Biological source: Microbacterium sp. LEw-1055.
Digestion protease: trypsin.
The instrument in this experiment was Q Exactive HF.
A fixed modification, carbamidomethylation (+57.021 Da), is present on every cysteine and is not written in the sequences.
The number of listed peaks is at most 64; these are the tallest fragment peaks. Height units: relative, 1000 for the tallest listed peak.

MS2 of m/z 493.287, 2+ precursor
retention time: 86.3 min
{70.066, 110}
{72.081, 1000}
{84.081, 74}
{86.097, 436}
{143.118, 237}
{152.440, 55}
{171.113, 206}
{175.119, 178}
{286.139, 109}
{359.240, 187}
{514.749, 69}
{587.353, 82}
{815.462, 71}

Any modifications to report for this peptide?
None to report.

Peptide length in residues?
The peptide has 9 residues.

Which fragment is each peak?
imm. V 72.081
imm. L/I 86.097
a(2) 143.118
b(2) 171.113
y(1) 175.119
b(3) 286.139
y(3) 359.240
y(5) 587.353
y(7) 815.462

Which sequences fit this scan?
VADILDALR
Confidence: almost certain

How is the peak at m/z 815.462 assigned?
Peak at m/z 815.462, assigned y(7): the last 7 residues (DILDALR), charge 1+.

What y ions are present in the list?
y1, y3, y5 and y7.

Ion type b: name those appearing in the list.
b2 and b3.

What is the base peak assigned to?
m/z 72.081 is labelled imm. V, which refers to the immonium ion of valine.